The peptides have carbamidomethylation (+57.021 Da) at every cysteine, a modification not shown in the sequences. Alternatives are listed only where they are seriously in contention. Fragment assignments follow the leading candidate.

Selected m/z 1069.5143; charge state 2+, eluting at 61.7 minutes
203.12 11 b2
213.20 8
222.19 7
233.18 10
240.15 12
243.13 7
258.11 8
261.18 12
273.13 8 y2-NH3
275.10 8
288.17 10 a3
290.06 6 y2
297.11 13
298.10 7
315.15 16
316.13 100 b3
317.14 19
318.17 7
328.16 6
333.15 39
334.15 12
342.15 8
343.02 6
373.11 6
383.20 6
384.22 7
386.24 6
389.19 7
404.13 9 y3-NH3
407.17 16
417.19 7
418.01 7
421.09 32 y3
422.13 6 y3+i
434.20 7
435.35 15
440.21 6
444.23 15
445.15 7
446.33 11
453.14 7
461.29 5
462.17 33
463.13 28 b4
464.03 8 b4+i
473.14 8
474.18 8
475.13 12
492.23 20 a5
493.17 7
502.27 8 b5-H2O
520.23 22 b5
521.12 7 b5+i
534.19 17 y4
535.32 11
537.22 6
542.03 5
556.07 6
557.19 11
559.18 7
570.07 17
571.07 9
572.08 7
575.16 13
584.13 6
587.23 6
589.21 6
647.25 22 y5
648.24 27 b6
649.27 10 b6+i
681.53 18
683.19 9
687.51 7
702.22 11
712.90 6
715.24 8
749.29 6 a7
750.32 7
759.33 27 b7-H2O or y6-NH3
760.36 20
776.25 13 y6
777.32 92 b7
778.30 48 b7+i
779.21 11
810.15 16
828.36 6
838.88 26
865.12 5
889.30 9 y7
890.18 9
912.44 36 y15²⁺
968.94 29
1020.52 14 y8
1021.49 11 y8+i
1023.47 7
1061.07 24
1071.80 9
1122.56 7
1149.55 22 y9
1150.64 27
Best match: SDIFGKEPDEMLELIMDR
Certainty: 99%
Mods: none; Formula: C92H148N22O32S2; Monoisotopic mass: 2137.0071 Da; Precursor error: +3.2 ppm; Share of listed intensity explained: 45%; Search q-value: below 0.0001; Protein's organism: Bacillus subtilis; Residues the ladder does not order: S1-D2, P8-D9, D17-R18

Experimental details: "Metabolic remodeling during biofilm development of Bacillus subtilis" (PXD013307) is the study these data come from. Sample species: Bacillus subtilis subsp. subtilis NCIB 3610 = ATCC 6051 = DSM 10. Conditions of this sample: strain: NCIB 3610; material: pellicle biofilm cells; time: 28 h. Protein cleavage by trypsin. Fragmentation used: HCD. Fragment m/z values are accurate only to about 0.5.